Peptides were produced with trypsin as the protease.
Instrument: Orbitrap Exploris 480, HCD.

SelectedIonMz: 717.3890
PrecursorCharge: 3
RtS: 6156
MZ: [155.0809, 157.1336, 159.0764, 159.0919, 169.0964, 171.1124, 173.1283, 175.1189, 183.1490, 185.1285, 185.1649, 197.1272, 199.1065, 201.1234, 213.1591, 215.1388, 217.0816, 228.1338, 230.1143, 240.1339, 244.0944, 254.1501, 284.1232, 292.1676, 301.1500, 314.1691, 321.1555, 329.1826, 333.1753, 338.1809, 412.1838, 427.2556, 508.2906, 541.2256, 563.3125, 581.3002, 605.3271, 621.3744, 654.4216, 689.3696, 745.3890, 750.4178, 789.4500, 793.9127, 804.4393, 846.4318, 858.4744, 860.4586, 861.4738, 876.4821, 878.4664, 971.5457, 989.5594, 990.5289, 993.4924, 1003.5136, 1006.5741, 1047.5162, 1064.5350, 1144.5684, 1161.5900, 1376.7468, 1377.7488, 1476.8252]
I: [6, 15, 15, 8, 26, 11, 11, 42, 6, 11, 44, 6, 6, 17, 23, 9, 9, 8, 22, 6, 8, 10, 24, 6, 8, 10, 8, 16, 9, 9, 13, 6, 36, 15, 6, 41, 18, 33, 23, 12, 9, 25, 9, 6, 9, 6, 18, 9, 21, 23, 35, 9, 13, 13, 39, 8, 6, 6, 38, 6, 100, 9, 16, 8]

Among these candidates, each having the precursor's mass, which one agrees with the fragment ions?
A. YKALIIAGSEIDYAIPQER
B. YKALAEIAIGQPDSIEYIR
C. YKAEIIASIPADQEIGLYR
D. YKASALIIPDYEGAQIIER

Best fit: C
The b and y ions that match come to 2 for A, 3 for B, 15 for C and 2 for D.

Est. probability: 99%
Ion assignments: 157.13 is int IA-28, 159.08 is int AS, 169.10 is int PA, 171.11 is int IG, 173.13 is int SI-28, 175.12 is y1, 185.13 is int IA, 201.12 is int SI, 244.09 is int DQ, 284.12 is int PAD, 292.17 is b2, 314.17 is int AEI, 321.16 is y2-17, 329.18 is int KAE, 338.18 is y2, 412.18 is int PADQ, 427.26 is int AEII, 508.29 is y4, 541.23 is int PADQE, 581.30 is y10(2+), 605.33 is b5, 621.37 is y5, 750.42 is y6, 789.45 is b7, 858.47 is b8-18, 860.46 is y7-18, 876.48 is b8, 878.47 is y7, 971.55 is b9-18, 989.56 is b9, 993.49 is y8, 1047.52 is y9-17, 1064.54 is y9, 1144.57 is y10-17, 1161.59 is y10